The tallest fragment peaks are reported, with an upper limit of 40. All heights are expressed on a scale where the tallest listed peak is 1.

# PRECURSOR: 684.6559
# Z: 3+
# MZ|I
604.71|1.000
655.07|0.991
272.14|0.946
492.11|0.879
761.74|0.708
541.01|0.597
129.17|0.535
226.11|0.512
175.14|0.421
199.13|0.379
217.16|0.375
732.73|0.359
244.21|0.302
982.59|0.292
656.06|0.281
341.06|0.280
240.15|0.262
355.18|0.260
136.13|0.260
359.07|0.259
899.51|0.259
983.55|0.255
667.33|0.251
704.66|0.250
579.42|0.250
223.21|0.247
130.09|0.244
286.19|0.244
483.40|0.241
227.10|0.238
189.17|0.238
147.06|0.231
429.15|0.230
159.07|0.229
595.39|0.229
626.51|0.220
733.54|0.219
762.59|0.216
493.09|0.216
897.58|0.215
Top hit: ESSEGGVTPQPPPRPPS[+79.9663]PR, 95%
PTMs: phosphorylation on S17
Formula: C84H135N26O32P
Calculated monoisotopic mass: 2050.9473 Da
Precursor mass error: -0.7 ppm
Share of listed intensity explained: 48%
Bond coverage: 4 of 18
Source protein: SH3 and multiple ankyrin repeat domains protein 1 (Shank1, D3YZU1)
Position in protein: 1370-1388
Observed mass: 2050.946 Da
Peak identities: 175.14 y1, 189.17 a2, 199.13 b2-H2O, 217.16 b2, 272.14 y2, 286.19 b3-H2O, 492.11 y9-H3PO4^2 or y8^2, 541.01 y9^2, 604.71 y10^2 or y11-H3PO4^2, 655.07 y12-H3PO4^2, 761.74 y15-H3PO4^2, 982.59 y9-H3PO4

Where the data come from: This one is from Mus musculus. Acquired on Orbitrap Fusion Lumos. Expect fragment mass errors of up to 0.5 m/z.